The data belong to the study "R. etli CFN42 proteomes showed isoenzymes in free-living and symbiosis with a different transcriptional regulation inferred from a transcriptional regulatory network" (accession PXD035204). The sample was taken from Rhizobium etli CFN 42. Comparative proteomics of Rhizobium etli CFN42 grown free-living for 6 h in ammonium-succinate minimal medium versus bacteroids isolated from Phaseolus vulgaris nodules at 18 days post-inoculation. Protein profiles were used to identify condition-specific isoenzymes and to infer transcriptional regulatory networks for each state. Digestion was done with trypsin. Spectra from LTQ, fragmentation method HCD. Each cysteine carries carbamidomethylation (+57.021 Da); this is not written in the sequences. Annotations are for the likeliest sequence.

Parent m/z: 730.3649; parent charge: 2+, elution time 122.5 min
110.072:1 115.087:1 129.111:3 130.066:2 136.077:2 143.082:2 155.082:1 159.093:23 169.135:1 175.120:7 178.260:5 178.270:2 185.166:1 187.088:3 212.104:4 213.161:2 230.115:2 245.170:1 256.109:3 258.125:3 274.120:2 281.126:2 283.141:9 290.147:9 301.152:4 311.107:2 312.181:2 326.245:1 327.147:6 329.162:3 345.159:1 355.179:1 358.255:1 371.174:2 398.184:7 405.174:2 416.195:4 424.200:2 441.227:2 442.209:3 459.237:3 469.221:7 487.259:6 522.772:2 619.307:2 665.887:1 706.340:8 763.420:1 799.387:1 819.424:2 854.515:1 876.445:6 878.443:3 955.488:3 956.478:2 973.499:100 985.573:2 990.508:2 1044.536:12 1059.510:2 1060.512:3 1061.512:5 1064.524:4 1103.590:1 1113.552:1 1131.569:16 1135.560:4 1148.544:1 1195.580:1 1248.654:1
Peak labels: 175.120 y1 +R, 290.147 y2 +D, 405.174 y3 +D, 619.307 y5 +TL, 706.340 y6 +S, 819.424 y7 +I, 876.445 y8 +G, 973.499 y9 +P, 1044.536 y10 +A, 522.772 y10²⁺, 1131.569 y11 +S, 143.082 b2 +AA, 329.162 b3 +W, 416.195 b4 +S, 955.488 y9-H2O, 956.478 y9-NH3, 1113.552 y11-H2O, 398.184 b4-H2O, 469.221 b5-H2O, 115.087 a2, 155.082 int. PG, 256.109 int. WS-H2O, 258.125 int. AW, 274.120 int. WS, 327.147 int. AWS-H2O, 345.159 int. AWS, 442.209 int. WSAP, 159.093 imm W
Best candidate: AAWSAPGISTLDDR (99%)
PTMs: none | Chemical formula: C63H98N18O22 | Mass error: +3.4 ppm | Bonds covered: 11 of 13 | Measured neutral mass: 1458.715 Da | Order not fixed by the main ion series: T10-L11